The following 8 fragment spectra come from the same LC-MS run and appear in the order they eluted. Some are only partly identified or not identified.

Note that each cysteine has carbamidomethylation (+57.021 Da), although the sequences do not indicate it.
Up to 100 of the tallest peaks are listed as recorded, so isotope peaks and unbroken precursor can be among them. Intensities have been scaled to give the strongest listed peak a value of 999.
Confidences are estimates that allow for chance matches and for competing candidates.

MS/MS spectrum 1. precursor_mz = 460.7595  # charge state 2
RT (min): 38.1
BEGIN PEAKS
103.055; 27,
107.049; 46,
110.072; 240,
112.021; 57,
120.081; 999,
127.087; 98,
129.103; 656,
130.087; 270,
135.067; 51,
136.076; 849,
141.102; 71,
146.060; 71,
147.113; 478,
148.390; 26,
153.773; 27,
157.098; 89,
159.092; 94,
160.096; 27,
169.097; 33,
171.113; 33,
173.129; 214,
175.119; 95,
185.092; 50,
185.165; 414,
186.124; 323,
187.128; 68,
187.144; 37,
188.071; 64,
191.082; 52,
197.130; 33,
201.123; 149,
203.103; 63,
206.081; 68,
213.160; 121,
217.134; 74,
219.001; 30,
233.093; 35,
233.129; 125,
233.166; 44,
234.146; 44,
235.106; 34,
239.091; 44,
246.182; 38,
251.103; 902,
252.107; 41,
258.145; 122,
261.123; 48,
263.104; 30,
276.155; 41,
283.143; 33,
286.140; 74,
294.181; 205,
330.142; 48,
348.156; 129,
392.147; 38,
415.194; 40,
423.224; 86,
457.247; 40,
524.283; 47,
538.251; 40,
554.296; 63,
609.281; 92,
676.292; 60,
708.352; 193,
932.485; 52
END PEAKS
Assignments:
| m/z | ion |
|---|---|
| 147.113 | y1 +K |
| 276.155 | y2 +E |
| 423.224 | y3 +F |
| 538.251 | y4 +D |
| 609.281 | y5 +A |
| 708.352 | y6 +V |
| 213.160 | b2 +VL |
| 129.103 | y1-H2O |
| 130.087 | y1-NH3 |
| 258.145 | y2-H2O |
| 185.165 | a2 |
| 286.140 | int(VAD) |
| 392.147 | int(DFE) |
| 120.081 | Imm-F |
Peptide call: VLVADFEK (confidence 99%)
Molecular formula: C43H69N9O13; Monoisotopic mass: 919.5015 Da; Order not fixed by the main ion series: V1-L2

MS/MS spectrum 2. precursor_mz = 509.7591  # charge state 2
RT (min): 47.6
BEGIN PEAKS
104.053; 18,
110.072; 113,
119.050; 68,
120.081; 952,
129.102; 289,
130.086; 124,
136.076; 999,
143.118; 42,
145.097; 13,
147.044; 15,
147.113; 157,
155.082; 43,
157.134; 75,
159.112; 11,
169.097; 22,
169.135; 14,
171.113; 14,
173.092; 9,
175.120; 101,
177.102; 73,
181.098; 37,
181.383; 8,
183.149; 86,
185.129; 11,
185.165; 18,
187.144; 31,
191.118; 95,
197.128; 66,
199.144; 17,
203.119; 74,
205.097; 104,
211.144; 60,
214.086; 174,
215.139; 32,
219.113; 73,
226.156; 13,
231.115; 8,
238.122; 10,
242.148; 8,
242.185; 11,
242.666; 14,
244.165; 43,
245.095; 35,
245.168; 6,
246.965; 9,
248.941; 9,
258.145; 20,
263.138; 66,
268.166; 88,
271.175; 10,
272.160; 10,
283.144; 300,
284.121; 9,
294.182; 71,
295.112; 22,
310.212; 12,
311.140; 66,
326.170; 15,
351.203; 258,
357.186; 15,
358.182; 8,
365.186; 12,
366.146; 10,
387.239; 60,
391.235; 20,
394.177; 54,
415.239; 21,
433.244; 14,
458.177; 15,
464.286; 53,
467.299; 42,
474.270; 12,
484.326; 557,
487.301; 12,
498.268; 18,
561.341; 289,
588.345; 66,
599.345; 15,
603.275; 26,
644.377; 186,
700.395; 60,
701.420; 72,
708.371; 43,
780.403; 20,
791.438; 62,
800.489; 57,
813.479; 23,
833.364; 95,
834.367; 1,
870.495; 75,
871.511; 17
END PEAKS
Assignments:
| m/z | ion |
|---|---|
| 147.113 | y1 +K |
| 294.182 | y2 +F |
| 351.203 | y3 +G |
| 464.286 | y4 +I |
| 561.341 | y5 +P |
| 708.371 | y6 +M(+15.99) |
| 311.140 | b2 +YF |
| 458.177 | b3 +M(+15.99) |
| 129.102 | y1-H2O |
| 130.086 | y1-NH3 |
| 644.377 | y6-CH4SO |
| 394.177 | b3-CH4SO |
| 283.144 | a2 |
| 143.118 | int(IG-CO) |
| 171.113 | int(IG) |
| 177.102 | int(GF-CO) |
| 183.149 | int(PI-CO) |
| 205.097 | int(GF) |
| 211.144 | int(PI) |
| 245.095 | int(M(+15.99)P) |
| 268.166 | int(PIG) |
| 295.112 | int(FM(+15.99)) |
| 358.182 | int(M(+15.99)PI) |
| 104.053 | Imm-M |
| 120.081 | Imm-F |
| 136.076 | Imm-Y |
Peptide call: YFM(+15.99)PIGFK (confidence 99%)
Molecular formula: C51H71N9O11S; Monoisotopic mass: 1017.4994 Da; Order not fixed by the main ion series: Y1-F2

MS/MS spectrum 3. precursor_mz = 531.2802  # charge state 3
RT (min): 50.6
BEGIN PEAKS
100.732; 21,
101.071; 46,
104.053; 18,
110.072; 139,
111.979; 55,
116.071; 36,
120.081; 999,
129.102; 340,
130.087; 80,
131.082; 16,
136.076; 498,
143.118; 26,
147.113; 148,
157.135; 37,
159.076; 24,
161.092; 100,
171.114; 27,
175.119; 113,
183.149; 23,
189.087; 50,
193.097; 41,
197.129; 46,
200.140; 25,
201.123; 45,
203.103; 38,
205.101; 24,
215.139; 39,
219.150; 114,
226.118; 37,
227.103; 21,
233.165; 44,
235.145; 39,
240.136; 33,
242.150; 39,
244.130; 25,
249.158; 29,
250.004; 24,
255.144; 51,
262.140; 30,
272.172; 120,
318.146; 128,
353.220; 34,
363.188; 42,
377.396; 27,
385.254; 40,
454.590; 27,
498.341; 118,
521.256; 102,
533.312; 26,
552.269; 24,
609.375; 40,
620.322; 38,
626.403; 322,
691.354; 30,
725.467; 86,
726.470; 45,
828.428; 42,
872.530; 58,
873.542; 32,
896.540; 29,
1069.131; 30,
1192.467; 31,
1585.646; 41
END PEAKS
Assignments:
| m/z | ion |
|---|---|
| 147.113 | y1 +K |
| 262.140 | y2 +D |
| 363.188 | y3 +T |
| 521.256 | y5 +SA |
| 620.322 | y6 +V |
| 691.354 | y7 +A |
| 129.102 | y1-H2O |
| 130.087 | y1-NH3 |
| 244.130 | y2-H2O |
| 171.114 | a2 |
| 136.076 | Imm-Y |
Peptide call: TPEPIYSLAVSATDK (confidence 90%)
Molecular formula: C71H114N16O25; Monoisotopic mass: 1590.8141 Da; Order not fixed by the main ion series: T1-L8, S11-A12
Further peaks fit a co-eluting peptide: TSFVQLIPR, charge 2, m/z 530.81; its peaks: y1 175.119, b2 189.087, y2 272.172, y3 385.254, y4 498.341, y5 626.403, y6 725.467, y7 872.530

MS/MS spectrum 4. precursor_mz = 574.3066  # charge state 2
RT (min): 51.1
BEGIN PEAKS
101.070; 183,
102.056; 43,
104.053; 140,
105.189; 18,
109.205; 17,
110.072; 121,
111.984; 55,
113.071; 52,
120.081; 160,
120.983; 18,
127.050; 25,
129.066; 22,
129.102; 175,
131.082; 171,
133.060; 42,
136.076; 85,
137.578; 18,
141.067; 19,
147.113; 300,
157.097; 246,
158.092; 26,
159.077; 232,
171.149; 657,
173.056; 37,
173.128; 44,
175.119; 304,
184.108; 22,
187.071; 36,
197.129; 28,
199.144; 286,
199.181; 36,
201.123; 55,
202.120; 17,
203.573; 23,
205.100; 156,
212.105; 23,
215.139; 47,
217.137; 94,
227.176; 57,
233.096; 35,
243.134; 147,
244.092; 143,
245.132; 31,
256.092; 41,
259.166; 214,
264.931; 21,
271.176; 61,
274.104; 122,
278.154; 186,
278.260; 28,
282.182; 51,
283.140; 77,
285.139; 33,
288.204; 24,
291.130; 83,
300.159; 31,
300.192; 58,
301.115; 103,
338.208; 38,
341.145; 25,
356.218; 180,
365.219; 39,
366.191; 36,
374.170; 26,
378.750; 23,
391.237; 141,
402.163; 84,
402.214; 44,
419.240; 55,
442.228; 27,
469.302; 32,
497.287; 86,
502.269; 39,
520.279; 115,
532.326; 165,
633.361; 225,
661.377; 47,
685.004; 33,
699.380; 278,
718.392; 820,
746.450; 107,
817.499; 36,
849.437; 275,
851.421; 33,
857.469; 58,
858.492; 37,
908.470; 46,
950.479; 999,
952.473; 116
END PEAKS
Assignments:
| m/z | ion |
|---|---|
| 147.113 | y1 +K |
| 278.154 | y2 +M |
| 391.237 | y3 +L |
| 520.279 | y4 +E |
| 633.361 | y5 +L |
| 746.450 | y6 +I |
| 159.077 | b2 +TG |
| 274.104 | b3 +D |
| 402.163 | b4 +Q |
| 129.102 | y1-H2O |
| 502.269 | y4-H2O |
| 365.219 | y6-NH3++ |
| 141.067 | b2-H2O |
| 256.092 | b3-H2O |
| 131.082 | a2 |
| 374.170 | a4 |
| 301.115 | int(GDQ) |
| 338.208 | int(ILE-H2O) |
| 356.218 | int(ILE) |
| 469.302 | int(ILEL) |
| 101.070 | Imm-Q |
| 102.056 | Imm-E |
| 104.053 | Imm-M |
Peptide call: TGDQILELMK (confidence 99%)
Molecular formula: C49H86N12O17S; Monoisotopic mass: 1146.5955 Da; Order not fixed by the main ion series: T1-G2
Further peaks fit a co-eluting peptide: VVTMGELMLR, charge 2, m/z 574.81; its peaks: y1 175.119, b2 199.144, y2 288.204, b3 300.192, y4 532.326, y6 718.392, y7 849.437, y8 950.479

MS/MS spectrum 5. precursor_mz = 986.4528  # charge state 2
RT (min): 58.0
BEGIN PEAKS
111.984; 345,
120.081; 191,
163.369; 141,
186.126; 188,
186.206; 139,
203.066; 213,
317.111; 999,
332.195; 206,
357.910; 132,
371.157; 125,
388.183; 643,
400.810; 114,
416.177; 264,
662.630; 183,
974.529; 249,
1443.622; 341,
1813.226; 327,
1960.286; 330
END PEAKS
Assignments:
| m/z | ion |
|---|---|
| 1443.622 | y13 |
| 203.066 | b2 +SD |
| 317.111 | b3 +N |
| 416.177 | b4 +V |
| 388.183 | a4 |
| 332.195 | int(IAF) |
| 120.081 | Imm-F |
Peptide call: SDNVIAFLQDSGGDENYK (confidence 60%)

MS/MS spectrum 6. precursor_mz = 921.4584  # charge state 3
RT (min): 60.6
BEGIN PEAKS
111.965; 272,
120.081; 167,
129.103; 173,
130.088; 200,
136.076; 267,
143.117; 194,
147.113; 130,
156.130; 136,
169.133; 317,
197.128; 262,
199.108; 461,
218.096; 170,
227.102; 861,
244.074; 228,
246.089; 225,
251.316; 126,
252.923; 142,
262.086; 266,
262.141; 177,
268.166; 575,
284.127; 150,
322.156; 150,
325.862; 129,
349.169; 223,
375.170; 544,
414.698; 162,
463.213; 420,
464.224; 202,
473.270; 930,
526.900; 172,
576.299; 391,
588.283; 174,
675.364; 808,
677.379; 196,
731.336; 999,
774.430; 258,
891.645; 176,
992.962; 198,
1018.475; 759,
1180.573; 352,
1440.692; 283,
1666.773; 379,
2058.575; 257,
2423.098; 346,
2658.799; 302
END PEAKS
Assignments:
| m/z | ion |
|---|---|
| 147.113 | y1 +K |
| 262.141 | y2 +D |
| 349.169 | y3 +S |
| 463.213 | y4 +N |
| 576.299 | y5 +I |
| 675.364 | y6 +V |
| 774.430 | y7 +V |
| 1180.573 | y11 |
| 262.086 | b2 +CT |
| 375.170 | b3 +L |
| 731.336 | b6 +LEN |
| 129.103 | y1-H2O |
| 130.088 | y1-NH3 |
| 244.074 | b2-H2O |
| 268.166 | int(PVA) |
| 136.076 | Imm-Y |
Peptide call: CTLLENPVAVPETGTGDYAVVINSDK (confidence 90%)
Molecular formula: C119H192N30O43S; Monoisotopic mass: 2761.3480 Da; Order not fixed by the main ion series: C1-T2, L4-N6, P7-T15, G16-A19

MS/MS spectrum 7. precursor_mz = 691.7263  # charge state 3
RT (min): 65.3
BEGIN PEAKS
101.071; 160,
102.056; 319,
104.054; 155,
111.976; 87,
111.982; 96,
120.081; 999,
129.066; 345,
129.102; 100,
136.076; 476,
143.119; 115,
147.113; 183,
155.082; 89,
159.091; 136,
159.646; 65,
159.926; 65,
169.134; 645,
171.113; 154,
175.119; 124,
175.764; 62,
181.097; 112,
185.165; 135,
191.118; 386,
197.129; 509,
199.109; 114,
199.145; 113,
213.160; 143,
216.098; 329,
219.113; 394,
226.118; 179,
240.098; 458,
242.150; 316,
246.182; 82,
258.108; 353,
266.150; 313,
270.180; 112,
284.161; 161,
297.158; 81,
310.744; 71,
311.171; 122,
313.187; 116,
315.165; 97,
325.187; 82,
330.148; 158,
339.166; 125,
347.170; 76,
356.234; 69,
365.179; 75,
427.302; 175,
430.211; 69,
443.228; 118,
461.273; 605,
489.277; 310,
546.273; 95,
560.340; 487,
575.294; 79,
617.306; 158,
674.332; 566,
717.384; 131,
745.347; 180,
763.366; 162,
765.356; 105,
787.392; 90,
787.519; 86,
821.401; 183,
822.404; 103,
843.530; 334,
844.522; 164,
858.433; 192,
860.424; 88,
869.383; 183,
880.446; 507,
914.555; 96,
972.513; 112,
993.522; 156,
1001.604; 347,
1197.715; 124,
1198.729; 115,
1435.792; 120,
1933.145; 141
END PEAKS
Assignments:
| m/z | ion |
|---|---|
| 147.113 | y1 +K |
| 246.182 | y2 +V |
| 461.273 | y4 +SQ |
| 560.340 | y5 +V |
| 843.530 | y8 +GLL |
| 914.555 | y9 +A |
| 1001.604 | y10 +S |
| 1197.715 | y12 +PV |
| 242.150 | b2 +QL |
| 313.187 | b3 +A |
| 763.366 | b7 |
| 129.102 | y1-H2O |
| 745.347 | b7-H2O |
| 858.433 | b8-H2O |
| 101.071 | a1 |
| 216.098 | int(SAG) |
| 266.150 | int(PVS-H2O) |
| 284.161 | int(PVS) |
| 297.158 | int(VSQ-H2O) |
| 315.165 | int(VSQ) |
| 102.056 | Imm-E |
| 136.076 | Imm-Y |
| 1198.729 | y12 iso1 |
Peptide call: QLASYAELPVSAGLLVSQVK (confidence 99%)
Molecular formula: C94H157N23O29; Monoisotopic mass: 2072.1518 Da; Order not fixed by the main ion series: Q1-L2, S4-E7, P9-V10, G13-L15, S17-Q18

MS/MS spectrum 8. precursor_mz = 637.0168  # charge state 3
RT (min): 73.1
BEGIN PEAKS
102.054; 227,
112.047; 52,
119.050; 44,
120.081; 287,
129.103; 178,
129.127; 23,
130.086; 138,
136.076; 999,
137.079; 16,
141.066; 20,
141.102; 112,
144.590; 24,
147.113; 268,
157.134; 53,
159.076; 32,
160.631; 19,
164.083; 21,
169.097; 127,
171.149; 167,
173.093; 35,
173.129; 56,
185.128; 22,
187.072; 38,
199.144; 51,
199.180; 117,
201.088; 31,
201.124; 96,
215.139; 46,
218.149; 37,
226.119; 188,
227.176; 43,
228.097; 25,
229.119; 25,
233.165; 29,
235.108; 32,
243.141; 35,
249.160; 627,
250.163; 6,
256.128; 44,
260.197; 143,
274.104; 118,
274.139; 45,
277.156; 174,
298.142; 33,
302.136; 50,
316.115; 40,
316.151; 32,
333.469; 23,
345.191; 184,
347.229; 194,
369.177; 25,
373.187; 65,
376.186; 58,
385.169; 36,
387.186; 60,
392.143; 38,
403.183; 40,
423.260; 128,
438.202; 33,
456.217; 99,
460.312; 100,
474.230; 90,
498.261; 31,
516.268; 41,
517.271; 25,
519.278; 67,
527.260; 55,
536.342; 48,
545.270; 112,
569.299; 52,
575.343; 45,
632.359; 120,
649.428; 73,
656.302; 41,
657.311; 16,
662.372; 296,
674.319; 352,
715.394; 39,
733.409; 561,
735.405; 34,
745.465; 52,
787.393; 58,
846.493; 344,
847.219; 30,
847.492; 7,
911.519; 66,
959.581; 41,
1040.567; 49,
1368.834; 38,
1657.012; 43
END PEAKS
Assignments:
| m/z | ion |
|---|---|
| 147.113 | y1 +K |
| 260.197 | y2 +L |
| 347.229 | y3 +S |
| 460.312 | y4 +L |
| 575.343 | y5 +D |
| 662.372 | y6 +S |
| 733.409 | y7 +A |
| 846.493 | y8 +I |
| 959.581 | y9 +I |
| 277.156 | b2 +YL |
| 129.103 | y1-H2O |
| 130.086 | y1-NH3 |
| 715.394 | y7-H2O |
| 249.160 | a2 |
| 141.066 | int(AS-H2O) |
| 141.102 | int(PA-CO) |
| 157.134 | int(IA-CO) |
| 159.076 | int(AS) |
| 169.097 | int(PA) |
| 173.093 | int(TA) |
| 173.129 | int(LS-CO) |
| 185.128 | int(IA) |
| 199.180 | int(II-CO) |
| 201.088 | int(AE) |
| 201.124 | int(LS) |
| 226.119 | int(PAG) |
| 227.176 | int(II) |
| 229.119 | int(DL) |
| 274.104 | int(ASD) |
| 298.142 | int(SDL-H2O) |
| 302.136 | int(TAE) |
| 316.151 | int(SDL) |
| 373.187 | int(PAGF) |
| 387.186 | int(IASD) |
| 403.183 | int(SDLS) |
| 545.270 | int(PAGFTA) |
| 102.054 | Imm-E |
| 120.081 | Imm-F |
| 136.076 | Imm-Y |
| 137.079 | Imm-Y iso1 |
| 250.163 | a2 iso1 |
| 847.492 | y8 iso1 |
Peptide call: YLPAGFTAEIIASDLSLK (confidence 99%)
Molecular formula: C89H141N19O27; Monoisotopic mass: 1908.0244 Da; Order not fixed by the main ion series: Y1-L2, P3-E9

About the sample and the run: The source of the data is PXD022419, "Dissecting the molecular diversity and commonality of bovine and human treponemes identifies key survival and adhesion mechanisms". Conditions of this sample: organism: Treponema pedis; material: cell pellet. Digestion was done with trypsin. Data were collected on Q Exactive.